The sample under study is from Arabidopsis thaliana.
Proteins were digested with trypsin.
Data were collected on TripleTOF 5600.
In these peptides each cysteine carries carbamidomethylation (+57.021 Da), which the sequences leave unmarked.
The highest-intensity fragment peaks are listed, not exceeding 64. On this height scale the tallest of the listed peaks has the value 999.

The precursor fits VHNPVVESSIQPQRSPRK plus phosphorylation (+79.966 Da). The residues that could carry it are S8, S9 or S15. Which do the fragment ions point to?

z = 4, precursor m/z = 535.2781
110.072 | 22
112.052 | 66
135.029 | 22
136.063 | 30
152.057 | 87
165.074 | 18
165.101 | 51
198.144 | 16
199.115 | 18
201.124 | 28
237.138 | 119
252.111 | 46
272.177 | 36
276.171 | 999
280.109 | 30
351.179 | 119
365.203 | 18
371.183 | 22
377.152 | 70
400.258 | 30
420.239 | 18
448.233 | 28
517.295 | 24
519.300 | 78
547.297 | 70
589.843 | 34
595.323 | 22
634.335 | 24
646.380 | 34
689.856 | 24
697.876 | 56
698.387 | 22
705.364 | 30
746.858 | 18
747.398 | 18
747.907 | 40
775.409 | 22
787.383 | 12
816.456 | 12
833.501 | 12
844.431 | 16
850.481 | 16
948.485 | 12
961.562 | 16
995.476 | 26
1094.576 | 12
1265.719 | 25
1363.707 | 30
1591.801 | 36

Site assignment: S15 (VHNPVVESSIQPQRS[+79.9663]PRK). A fit to y9++ at 595.323 and y7 at 948.485 is obtained with S15 and not with S9. y9++ at 595.323 and y7 at 948.485 will fit S15 but will not fit S8.

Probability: 98%
Annotation:
948.485: y7
595.323: y9++
1363.707: y11
746.858: y12++
1591.801: y13
237.138: b2
351.179: b3
448.233: b4
547.297: b5
646.380: b6
775.409: b7
705.364: y5-H2O
589.843: y10-H3PO4++
1265.719: y11-H3PO4
697.876: y12-H3PO4++
787.383: y13-H2O++
844.431: b8-H2O
420.239: a4
110.072: H immonium